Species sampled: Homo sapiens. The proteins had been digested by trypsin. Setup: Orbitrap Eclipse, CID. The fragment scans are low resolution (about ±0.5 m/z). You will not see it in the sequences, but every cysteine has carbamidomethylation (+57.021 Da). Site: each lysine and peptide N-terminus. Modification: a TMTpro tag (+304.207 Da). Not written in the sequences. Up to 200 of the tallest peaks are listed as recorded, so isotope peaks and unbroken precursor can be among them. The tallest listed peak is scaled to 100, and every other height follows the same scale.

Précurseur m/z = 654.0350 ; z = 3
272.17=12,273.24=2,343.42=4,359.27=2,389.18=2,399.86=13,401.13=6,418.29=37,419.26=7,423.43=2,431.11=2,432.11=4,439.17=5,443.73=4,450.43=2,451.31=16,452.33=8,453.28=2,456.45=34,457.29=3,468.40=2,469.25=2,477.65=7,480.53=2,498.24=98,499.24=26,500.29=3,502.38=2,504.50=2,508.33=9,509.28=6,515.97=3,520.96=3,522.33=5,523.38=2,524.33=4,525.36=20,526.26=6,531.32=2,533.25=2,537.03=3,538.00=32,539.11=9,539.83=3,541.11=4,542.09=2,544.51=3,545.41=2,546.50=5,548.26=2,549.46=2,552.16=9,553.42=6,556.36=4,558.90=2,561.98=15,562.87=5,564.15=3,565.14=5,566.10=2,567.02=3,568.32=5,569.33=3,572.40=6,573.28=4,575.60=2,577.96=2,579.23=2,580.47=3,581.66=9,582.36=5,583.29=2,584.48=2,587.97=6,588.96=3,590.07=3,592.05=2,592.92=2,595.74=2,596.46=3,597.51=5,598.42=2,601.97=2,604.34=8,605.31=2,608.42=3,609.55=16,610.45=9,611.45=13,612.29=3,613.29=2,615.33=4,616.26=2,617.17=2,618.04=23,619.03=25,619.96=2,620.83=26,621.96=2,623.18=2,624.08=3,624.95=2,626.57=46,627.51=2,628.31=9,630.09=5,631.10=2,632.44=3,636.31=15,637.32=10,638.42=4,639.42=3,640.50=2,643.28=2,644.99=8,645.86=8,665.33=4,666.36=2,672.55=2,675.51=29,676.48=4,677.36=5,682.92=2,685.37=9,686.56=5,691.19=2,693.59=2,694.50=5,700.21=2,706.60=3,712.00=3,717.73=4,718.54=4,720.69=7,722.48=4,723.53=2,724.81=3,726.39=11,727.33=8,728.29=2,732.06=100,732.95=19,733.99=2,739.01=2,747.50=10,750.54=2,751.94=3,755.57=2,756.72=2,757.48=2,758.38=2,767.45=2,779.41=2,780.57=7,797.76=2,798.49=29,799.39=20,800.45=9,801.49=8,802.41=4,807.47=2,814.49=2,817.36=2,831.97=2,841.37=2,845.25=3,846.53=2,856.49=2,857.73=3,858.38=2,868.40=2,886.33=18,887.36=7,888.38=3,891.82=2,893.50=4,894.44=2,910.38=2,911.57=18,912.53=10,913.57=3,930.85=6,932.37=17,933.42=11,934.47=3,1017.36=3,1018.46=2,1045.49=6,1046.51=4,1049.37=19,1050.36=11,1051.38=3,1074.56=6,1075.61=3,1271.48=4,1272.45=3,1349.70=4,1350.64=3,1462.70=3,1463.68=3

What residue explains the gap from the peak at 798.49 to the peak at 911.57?
The gap is 113.08, which matches leucine or isoleucine (L/I), residue mass 113.08.

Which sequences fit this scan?
IPIGLLYCDLPEPR, 99%

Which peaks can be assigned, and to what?
b10++ 732.06; y4 498.24; b1 418.29; b6++ 456.45; b7++ 538.00; b9++ 675.51; b5 798.49; y4 isotope 499.24; b8++ 618.04; y8++ 525.36; y8 1049.37; y7 886.33; b6 911.57; b5++ 399.86; y5 611.45; y2 272.17; y6 726.39; y8 isotope 1050.36; b6 isotope 912.53; y9++ 581.66; b4 685.37; b3 628.31; y7 isotope 887.36; b1 isotope 419.26; b7 1074.56; y3 401.13; b4 isotope 686.56; b9 1349.70; b9 isotope 1350.64; b10 1462.70; b7 isotope 1075.61; b10 isotope 1463.68; y5 isotope 612.29

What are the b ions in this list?
b1, b3, b4, b5, b6, b7, b8, b9 and b10.

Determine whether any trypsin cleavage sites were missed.
None were missed.